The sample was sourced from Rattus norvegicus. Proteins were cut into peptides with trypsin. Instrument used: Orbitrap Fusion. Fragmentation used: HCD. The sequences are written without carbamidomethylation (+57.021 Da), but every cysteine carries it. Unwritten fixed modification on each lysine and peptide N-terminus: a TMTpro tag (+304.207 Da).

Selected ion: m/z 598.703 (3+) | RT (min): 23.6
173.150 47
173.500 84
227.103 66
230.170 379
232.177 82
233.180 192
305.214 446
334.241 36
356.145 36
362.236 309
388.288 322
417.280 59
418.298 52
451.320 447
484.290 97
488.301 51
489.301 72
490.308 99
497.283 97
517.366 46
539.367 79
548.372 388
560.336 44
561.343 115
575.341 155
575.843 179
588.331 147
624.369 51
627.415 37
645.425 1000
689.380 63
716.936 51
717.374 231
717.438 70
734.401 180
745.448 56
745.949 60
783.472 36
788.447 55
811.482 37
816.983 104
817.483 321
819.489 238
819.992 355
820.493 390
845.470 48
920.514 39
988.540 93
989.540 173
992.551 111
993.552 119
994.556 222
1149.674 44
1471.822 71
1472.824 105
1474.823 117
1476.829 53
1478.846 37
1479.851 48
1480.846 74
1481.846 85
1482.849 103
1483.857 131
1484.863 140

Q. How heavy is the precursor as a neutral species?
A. The m/z less the proton mass (1.00728), all multiplied by 3, is 1793.087 Da.

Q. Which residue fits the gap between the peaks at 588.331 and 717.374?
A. The observed gap, 129.043, agrees with the residue mass of glutamate (E), 129.043.

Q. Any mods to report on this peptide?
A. No.

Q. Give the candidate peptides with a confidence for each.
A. GPEEKPPK, 0.99

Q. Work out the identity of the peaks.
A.
305.214	whole tag
334.241	a(1)
356.145	int. PEE
362.236	b(1)
451.320	y(1)
539.367	y(4)^2
548.372	y(2)
560.336	a(3)
575.341	b(5)^2
575.843	b(5)^2 M+1
588.331	b(3)
627.415	y(3)-18
645.425	y(3)
689.380	a(4)
716.936	y(7)^2
717.374	b(4)
717.438	y(7)^2 M+1
788.447	int. PEEK
1149.674	b(5)